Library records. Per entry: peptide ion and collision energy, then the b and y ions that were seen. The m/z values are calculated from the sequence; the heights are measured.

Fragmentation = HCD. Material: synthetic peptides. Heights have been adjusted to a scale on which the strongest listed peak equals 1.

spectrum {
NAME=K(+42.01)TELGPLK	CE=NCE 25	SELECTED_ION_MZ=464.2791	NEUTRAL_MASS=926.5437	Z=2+
147.113	0.29 = y_1
260.197	0.04 = y_2
272.160	0.41 = b_2
334.684	0.02 = b_6^2
357.250	0.13 = y_3
379.226	0.02 = y_7^2
401.203	0.21 = b_3
414.271	0.44 = y_4
514.287	0.09 = b_4
527.355	0.32 = y_5
571.309	0.10 = b_5
656.398	1.00 = y_6
668.361	0.03 = b_6
757.445	0.78 = y_7
781.445	0.11 = b_7
}

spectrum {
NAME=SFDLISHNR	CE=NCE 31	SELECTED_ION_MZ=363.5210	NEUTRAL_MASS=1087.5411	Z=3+
175.119	0.09 = y_1
213.614	0.08 = y_3^2
235.108	0.09 = b_2
257.130	0.12 = y_4^2
289.162	0.11 = y_2
313.672	0.10 = y_5^2
350.135	0.03 = b_3
370.214	0.03 = y_6^2
426.221	0.17 = y_3
427.728	0.05 = y_7^2
513.253	1.00 = y_4
626.337	0.45 = y_5
739.421	0.05 = y_6
854.448	0.03 = y_7
}

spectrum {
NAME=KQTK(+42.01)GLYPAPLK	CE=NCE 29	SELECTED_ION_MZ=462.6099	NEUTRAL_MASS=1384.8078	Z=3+
147.113	0.15 = y_1
260.197	0.05 = y_2
263.173	0.28 = y_5^2
264.661	0.04 = b_4^2
293.171	0.08 = b_5^2
344.705	0.05 = y_6^2
349.713	0.02 = b_6^2
357.250	0.75 = y_3
358.208	0.06 = b_3
428.287	0.16 = y_4
525.340	1.00 = y_5
528.314	0.04 = b_4
585.336	0.41 = b_5
688.403	0.20 = y_6
698.420	0.66 = b_6
858.508	0.03 = y_8
861.483	0.08 = b_7
}

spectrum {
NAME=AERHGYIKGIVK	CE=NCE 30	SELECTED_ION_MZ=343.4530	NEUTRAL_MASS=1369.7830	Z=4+
147.113	1.00 = y_1
180.136	0.05 = y_3^2
201.087	0.05 = b_2
246.181	0.91 = y_2
247.627	0.28 = b_4^2
276.138	0.37 = b_5^2
329.237	0.05 = y_6^2
338.182	0.15 = b_9^3
357.188	0.24 = b_3
357.670	0.57 = b_6^2
359.265	0.10 = y_3
375.877	0.04 = b_10^3
390.908	0.06 = y_10^3
414.212	0.17 = b_7^2
416.287	0.67 = y_4
433.923	0.07 = y_11^3
478.259	0.05 = b_8^2
494.247	0.11 = b_4
506.770	0.53 = b_9^2
544.382	0.27 = y_5
551.268	0.50 = b_5
563.312	0.05 = b_10^2
657.466	0.10 = y_6
714.332	0.77 = b_6
827.416	0.16 = b_7
}

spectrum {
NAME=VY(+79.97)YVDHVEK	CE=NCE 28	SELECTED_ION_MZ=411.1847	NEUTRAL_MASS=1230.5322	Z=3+
147.113	0.72 = y_1
256.645	0.25 = y_4^2
276.155	0.22 = y_2
343.105	1.00 = b_2
363.693	0.10 = y_6^2
375.224	0.30 = y_3
429.165	0.44 = b_6^2
445.224	0.36 = y_7^2
506.169	0.48 = b_3
512.283	0.41 = y_4
566.739	0.45 = y_8^2
605.237	0.11 = b_4
627.310	0.78 = y_5
720.264	0.08 = b_5
726.378	0.65 = y_6
857.323	0.32 = b_6
889.441	0.11 = y_7
}